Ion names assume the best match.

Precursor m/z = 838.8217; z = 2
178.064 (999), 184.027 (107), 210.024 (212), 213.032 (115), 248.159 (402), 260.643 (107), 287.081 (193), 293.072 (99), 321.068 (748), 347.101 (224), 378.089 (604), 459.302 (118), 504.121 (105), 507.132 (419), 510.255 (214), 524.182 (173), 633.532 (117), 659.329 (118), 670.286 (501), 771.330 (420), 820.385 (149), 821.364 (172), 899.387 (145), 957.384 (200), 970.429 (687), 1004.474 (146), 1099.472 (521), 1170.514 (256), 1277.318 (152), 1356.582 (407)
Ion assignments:
248.159: y2
510.255: y4
670.286: y5
771.330: y6
899.387: y7
970.429: y8
1099.472: y9
1170.514: y10
1356.582: y12
321.068: b2
378.089: b3
507.132: b4
293.072: a2
347.101: internal C(+57.02)GE
524.182: internal TC(+57.02)FD
Leading candidate: C(+57.02)C(+57.02)GEAEAQTC(+57.02)FDTK (99%)
Modified residues: carbamidomethylation on C1, carbamidomethylation on C2 and carbamidomethylation on C10 | Molecular formula: C65H101N19O27S3 | Intensity explained: 66% | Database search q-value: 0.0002 | Measured neutral mass: 1675.629 Da

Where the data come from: Organism of origin: Salmo salar. Experimental condition: material: blood plasma. Digestion protease: trypsin. The measurements were made on Q Exactive.